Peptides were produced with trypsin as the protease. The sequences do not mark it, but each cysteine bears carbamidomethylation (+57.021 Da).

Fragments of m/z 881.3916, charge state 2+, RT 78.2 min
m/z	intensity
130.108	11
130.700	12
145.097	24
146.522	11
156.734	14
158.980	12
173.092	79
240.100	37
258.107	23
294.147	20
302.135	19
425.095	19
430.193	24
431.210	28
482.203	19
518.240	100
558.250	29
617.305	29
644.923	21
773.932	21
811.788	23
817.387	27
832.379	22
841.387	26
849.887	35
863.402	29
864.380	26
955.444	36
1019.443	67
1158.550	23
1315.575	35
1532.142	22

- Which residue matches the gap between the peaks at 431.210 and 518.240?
  A gap of 87.030 fits serine (S), residue mass 87.032.

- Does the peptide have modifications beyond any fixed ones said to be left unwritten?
  Yes. Modification(s): oxidation on M15.

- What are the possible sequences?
  TAEQQNASDAEVSHM[Oxidation]K (99%)

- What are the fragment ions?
  a2 = 145.097; b2 = 173.092; internal-EQ-H2O = 240.100; internal-EQ = 258.107; y2 = 294.147; b3 = 302.135; b4 = 430.193; y3 = 431.210; y4 = 518.240; b5 = 558.250; y5 = 617.305; y7 = 817.387; y9-CH4SO = 955.444; y9 = 1019.443; y12-NH3 = 1315.575

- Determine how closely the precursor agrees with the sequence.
  The mass error is +2.9 ppm, as the calculated m/z is 881.3890.